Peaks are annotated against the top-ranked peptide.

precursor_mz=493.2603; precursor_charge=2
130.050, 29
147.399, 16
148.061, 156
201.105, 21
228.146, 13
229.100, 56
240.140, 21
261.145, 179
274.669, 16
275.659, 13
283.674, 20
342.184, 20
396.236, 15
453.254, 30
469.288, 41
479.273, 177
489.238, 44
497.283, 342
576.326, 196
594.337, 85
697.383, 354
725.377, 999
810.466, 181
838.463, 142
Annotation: 725.377 is b7, 697.383 is a7, 497.283 is b5, 576.326 is b6-H2O, 810.466 is a8, 261.145 is y2, 479.273 is b5-H2O, 148.061 is y1, 838.463 is b8, 594.337 is b6, 229.100 is int PM, 489.238 is y4, 469.288 is a5, 130.050 is y1-H2O, 240.140 is b5-H2O^2+, 201.105 is int PM-CO, 342.184 is int PMI, 396.236 is b4, 228.146 is b2
First choice: RAPATPMIE - very strong
Molecular formula: C42H72N12O13S; Monoisotopic mass: 984.5063 Da; Precursor error: -0.2 ppm; Matched intensity: 97%; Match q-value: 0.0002; Source protein: COP9 signalosome complex subunit 5 (LOC113506680, A0A7E5WWT4); Order taken from the database: R1-A2, P3-A4

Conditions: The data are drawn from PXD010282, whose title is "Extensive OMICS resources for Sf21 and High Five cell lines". The study covers Spodoptera frugiperda and Trichoplusia ni. Recorded for this sample: strain: High Five; material: cells; extract: tryptic peptides, high pH reversed-phase prefractionated; method: MaxQuant Andromeda peak list, HCD FTMS. Proteolysis was carried out with trypsin. Peaks come from MaxQuant's processed lists, in which most multiply charged fragments are given as 1+.